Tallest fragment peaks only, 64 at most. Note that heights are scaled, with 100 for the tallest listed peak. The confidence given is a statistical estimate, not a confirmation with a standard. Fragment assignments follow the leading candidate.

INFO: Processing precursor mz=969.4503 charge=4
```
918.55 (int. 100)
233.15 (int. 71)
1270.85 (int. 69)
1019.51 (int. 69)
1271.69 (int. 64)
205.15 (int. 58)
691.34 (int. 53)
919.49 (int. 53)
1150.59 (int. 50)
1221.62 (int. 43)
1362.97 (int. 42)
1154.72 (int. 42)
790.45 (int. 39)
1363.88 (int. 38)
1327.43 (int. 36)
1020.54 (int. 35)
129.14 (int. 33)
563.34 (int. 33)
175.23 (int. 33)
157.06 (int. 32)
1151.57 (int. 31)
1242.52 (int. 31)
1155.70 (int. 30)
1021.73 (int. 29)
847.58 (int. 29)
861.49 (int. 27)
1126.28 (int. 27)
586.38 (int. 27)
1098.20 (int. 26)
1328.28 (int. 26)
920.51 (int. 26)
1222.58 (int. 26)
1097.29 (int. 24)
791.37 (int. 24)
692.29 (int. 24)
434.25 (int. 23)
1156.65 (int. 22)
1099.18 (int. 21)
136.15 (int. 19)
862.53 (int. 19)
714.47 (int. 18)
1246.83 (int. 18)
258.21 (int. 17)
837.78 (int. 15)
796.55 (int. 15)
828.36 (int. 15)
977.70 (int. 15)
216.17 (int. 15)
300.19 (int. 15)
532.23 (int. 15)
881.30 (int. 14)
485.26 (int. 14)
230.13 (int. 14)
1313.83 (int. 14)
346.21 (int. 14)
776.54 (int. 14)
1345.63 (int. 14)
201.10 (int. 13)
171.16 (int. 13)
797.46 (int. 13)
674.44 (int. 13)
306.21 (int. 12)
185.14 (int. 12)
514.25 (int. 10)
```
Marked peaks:
y8: 918.55
b2: 233.15
b25++: 1270.85
y9: 1019.51
a2: 205.15
y5: 691.34
y8 isotope: 919.49
y10: 1150.59
y11: 1221.62
b27++: 1362.97
y6: 790.45
b26++: 1327.43
y9 isotope: 1020.54
y4: 563.34
y1: 175.23
y10 isotope: 1151.57
b24++: 1242.52
b25+++: 847.58
y7: 861.49
y11 isotope: 1222.58
y6 isotope: 791.37
y5 isotope: 692.29
y3: 434.25
y7 isotope: 862.53
b5: 532.23
b3: 346.21
y5-NH3: 674.44
y2: 306.21
b5-H2O: 514.25
Candidate: TMIGEPMNFVHLTHIGSGEMGAGDGLAMTGAVQEQMR with an M+1 precursor - weak; else TMIGEPMN[Deamidated]FVHLTHIGSGEMGAGDGLAMTGAVQEQMR - very weak
Neutral mass: 3873.772 Da (M+1 peak)

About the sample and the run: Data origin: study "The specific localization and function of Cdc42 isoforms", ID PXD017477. Sample origin: Homo sapiens. GFP-Trap pull-down from transfected HEK cell lysates, on-bead trypsin/LysC digestion, C18 StageTip desalting; nanoLC C18 50 cm, 100 min gradient, Orbitrap Fusion with HCD and ion-trap MS/MS; Sequest HT/Proteome Discoverer search results (.msf). Recorded for this sample: strain: HEK; material: cell lysate; extract: GFP-Trap immunoprecipitation, on-bead trypsin/LysC digest; time: 2 days after transfection. Digestion: trypsin. Acquisition details: instrument Orbitrap Fusion, fragmentation HCD. Fragments were measured at unit resolution, so match them within 0.5 m/z.